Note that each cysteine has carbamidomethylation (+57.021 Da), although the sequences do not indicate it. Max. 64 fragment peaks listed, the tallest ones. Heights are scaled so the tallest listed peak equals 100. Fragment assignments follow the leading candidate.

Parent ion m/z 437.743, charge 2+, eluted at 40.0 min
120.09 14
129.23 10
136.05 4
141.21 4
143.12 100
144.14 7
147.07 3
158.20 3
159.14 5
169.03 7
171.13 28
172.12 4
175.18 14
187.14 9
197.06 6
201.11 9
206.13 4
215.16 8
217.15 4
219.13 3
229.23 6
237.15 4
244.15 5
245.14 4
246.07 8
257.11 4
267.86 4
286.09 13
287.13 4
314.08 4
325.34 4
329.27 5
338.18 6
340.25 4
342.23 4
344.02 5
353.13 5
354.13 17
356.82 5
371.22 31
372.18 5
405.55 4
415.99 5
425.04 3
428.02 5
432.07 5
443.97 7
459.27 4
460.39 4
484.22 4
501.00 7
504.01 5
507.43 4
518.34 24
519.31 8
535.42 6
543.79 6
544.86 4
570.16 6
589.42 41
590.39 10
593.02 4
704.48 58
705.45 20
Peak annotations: 175.18 is y1 +R, 371.22 is y3 +PV, 518.34 is y4 +F, 589.42 is y5 +A, 704.48 is y6 +D, 171.13 is b2 +AV, 286.09 is b3 +D, 143.12 is a2, 120.09 is Imm-F, 372.18 is y3 iso1, 519.31 is y4 iso1, 590.39 is y5 iso1, 705.45 is y6 iso1
Plausible peptides: {"AVDAFPVR": "99%"}
PTMs: none
Molecular formula: C40H63N11O11
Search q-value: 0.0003
Order not shown by the fragments: A1-V2, P6-V7

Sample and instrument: Species of origin: Methylorubrum extorquens PA1. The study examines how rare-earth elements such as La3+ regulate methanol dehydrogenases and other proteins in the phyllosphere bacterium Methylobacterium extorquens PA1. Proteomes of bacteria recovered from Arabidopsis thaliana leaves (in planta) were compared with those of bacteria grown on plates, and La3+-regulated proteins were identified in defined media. Sample conditions: strain: PA1; material: bacterial cells. The proteins had been digested by trypsin. The peptide ions were fragmented by HCD; the mass spectrometer was Orbitrap Fusion. Expect fragment mass errors of up to 0.5 m/z.